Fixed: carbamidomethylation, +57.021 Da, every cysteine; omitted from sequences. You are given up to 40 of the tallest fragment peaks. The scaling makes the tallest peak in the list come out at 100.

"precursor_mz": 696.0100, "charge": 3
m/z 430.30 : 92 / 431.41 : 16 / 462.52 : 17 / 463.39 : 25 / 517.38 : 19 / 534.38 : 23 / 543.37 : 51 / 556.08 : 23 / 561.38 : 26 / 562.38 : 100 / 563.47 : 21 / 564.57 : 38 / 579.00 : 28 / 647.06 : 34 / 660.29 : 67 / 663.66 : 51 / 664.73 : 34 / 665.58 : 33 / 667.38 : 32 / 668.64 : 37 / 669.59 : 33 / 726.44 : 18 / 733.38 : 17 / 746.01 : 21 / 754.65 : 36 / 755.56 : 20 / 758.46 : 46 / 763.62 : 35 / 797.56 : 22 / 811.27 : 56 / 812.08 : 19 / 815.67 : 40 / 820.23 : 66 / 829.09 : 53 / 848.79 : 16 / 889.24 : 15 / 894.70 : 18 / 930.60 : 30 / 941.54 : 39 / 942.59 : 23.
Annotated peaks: y4 (430.30), y4+i (431.41), y5 (543.37), b11^2 (579.00), y8 (758.46), y9-18 (797.56), b17^2 (829.09), y10 (930.60), b9 (941.54), b9+i (942.59)
Possible identities:
- KLDENGNGLNTN[+0.9840]GGGTIGPTR (0.75)

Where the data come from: The sample under study is from Arabidopsis thaliana. The sample was digested using trypsin. Mass spectrometer: LTQ Orbitrap Velos. Low-resolution MS/MS; allow 0.5 m/z on fragment masses.